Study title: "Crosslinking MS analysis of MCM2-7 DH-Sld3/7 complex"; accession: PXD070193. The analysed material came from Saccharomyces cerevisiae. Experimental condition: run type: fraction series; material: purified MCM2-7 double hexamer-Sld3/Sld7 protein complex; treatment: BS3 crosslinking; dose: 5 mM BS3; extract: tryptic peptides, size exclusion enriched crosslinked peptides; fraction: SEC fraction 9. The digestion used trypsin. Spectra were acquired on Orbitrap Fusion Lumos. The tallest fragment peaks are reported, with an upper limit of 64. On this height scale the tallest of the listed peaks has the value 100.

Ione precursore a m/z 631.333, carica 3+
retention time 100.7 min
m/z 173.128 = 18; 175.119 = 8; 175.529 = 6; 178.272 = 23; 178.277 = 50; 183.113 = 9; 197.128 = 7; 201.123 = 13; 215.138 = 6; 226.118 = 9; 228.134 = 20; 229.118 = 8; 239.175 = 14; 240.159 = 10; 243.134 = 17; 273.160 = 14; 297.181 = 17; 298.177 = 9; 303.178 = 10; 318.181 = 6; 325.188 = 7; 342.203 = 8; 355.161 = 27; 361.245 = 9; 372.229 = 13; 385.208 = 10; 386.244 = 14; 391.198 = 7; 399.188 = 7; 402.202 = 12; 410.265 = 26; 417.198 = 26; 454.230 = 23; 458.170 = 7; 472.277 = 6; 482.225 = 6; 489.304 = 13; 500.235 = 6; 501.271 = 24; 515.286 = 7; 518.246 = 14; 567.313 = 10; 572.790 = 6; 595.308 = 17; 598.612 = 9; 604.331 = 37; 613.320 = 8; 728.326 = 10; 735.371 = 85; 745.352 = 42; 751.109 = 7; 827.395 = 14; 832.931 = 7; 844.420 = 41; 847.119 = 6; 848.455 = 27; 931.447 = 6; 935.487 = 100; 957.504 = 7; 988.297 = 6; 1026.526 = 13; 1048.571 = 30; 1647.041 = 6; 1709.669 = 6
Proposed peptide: LNYPQEVISIMDQTIK
Confidence: 0.99
PTMs: none; Theoretical neutral mass: 1890.9761 Da; Matched intensity: 60%; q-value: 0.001; Protein: DNA replication licensing factor MCM4 (MCM4, P30665); Location: 262-277
What each peak is: 361.245 (y3); 489.304 (y4); 604.331 (y5); 735.371 (y6); 848.455 (y7); 935.487 (y8); 1048.571 (y9); 501.271 (y13+++); 832.931 (y14++); 228.134 (b2); 391.198 (b3); 745.352 (b6); 844.420 (b7); 957.504 (b8); 472.277 (y4-NH3); 728.326 (b6-NH3); 827.395 (b7-NH3); 1026.526 (b9-H2O); 173.128 (internal IS-CO); 183.113 (internal IS-H2O); 197.128 (internal TI-H2O); 201.123 (internal IS); 215.138 (internal TI); 226.118 (internal PQ); 229.118 (internal EV); 342.203 (internal EVI); 355.161 (internal PQE); 454.230 (internal PQEV); 567.313 (internal PQEVI)